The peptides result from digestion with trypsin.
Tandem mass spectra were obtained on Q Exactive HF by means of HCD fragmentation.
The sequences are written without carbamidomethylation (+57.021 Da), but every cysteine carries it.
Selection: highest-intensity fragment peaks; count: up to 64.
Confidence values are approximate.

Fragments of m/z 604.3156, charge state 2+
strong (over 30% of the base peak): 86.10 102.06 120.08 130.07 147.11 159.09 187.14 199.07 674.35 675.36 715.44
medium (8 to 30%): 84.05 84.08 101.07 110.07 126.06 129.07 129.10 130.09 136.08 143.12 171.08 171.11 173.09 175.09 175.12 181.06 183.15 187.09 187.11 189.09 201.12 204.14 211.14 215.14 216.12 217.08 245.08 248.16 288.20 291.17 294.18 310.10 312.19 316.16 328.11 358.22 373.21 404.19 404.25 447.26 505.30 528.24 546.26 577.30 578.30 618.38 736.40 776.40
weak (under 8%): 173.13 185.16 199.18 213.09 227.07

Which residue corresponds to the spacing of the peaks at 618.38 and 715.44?
Delta = 97.06; match: proline (P) (residue mass 97.05).

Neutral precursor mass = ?
It is 1206.617 Da, since (m/z − 1.00728) × 2 gives that value.

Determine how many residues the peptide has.
Number of residues: 11.

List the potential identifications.
ESEFPLTISGK
Probability correct: 0.99

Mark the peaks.
84.05 = imm E-H2O | 84.08 = imm K-NH3 | 86.10 = imm L/I | 102.06 = a1 | 120.08 = imm F | 129.10 = y1-H2O | 130.09 = y1-NH3 | 147.11 = y1 | 187.11 = y2-NH3 | 189.09 = a2 | 199.07 = b2-H2O | 204.14 = y2 | 217.08 = b2 | 291.17 = y3 | 294.18 = internal-PLT-H2O | 312.19 = internal-PLT | 328.11 = b3-H2O | 358.22 = y7++ | 404.25 = y4 | 505.30 = y5 | 618.38 = y6 | 715.44 = y7

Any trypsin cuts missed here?
Missed sites: 0.

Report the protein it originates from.
Medium-chain acyl-CoA ligase ACSF2, mitochondrial (acs-2, O18693, Caenorhabditis elegans), residues 579 to 589.

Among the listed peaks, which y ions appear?
y1, y2, y3, y4, y5, y6 and y7.